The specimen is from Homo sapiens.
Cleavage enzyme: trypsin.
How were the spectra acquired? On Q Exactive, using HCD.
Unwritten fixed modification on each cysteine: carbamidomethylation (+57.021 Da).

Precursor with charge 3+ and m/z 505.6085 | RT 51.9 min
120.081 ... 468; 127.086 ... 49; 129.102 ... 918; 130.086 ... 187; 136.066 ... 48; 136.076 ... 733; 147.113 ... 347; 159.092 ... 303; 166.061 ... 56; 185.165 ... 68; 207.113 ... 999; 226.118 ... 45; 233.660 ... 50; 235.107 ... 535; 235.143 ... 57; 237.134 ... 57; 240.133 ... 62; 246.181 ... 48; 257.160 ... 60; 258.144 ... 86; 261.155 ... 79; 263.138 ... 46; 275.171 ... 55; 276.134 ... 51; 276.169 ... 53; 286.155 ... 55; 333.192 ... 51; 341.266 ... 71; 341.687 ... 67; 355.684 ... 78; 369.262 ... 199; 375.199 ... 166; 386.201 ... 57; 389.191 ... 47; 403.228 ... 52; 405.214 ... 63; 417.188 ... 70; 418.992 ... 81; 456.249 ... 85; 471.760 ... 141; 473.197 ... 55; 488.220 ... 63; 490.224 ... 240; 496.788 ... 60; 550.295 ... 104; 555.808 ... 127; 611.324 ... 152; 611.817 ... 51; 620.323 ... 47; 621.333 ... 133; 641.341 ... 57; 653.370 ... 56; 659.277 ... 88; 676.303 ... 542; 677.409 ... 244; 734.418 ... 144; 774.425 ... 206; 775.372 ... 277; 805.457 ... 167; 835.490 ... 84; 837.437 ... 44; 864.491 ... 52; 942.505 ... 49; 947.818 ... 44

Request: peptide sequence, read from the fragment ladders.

The precursor has m/z 505.6085 and charge 3+, which gives a neutral mass of 1513.804 Da.

Beginning at water plus a proton (19.018), read the y ions from the C-terminus:
y1 147.113: +128.095 = K
y2 275.171: +128.058 = Q
y3 403.228: +128.057 = Q
y4 550.295: +147.067 = F
y5 621.333: +71.038 = A
y6 734.418: +113.085 = L/I
y7 805.457: +71.039 = A
y8 942.505: +137.048 = H
The gap from the last y ion to the whole peptide (MH+) is 572.31, which corresponds to an unread stretch

b ladder as read from the N-terminus, with a proton (1.007) as the base:
b2 276.169: +275.162 = maybe F + K; order not shown
b3 405.214: +129.045 = E

Joining the ladders at b 405.214 and y 942.505: 168.10 = maybe A + P; order not shown

Together the steps give (275.162 Da)E(168.10 Da)HALAFQQK, with each open stretch written as its mass. I and L are not distinguished.

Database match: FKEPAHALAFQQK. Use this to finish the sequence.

The gap of 275.162 is FK, calculated 275.163.
The gap of 168.10 is PA, calculated 168.090.
The whole peptide comes to 1513.804 Da, against 1513.804 measured.

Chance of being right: 0.99
Peak identities: 120.08 (Imm-F), 129.10 (y1-H2O), 130.09 (y1-NH3), 147.11 (y1), 257.16 (y2-H2O), 258.14 (y2-NH3), 275.17 (y2), 276.17 (b2), 355.68 (b6++), 386.20 (y3-NH3), 403.23 (y3), 405.21 (b3), 471.76 (y8++), 550.30 (y4), 555.81 (y10++), 611.32 (y11-H2O++), 611.82 (b11-H2O++), 620.32 (y11++), 621.33 (y5), 734.42 (y6), 805.46 (y7), 942.51 (y8)
Probable second peptide in the scan: AYVWDNNK, charge 2, m/z 505.24; its peaks: 235.11 (b2), 261.16 (y2), 375.20 (y3), 490.22 (y4), 676.30 (y5), 775.37 (y6)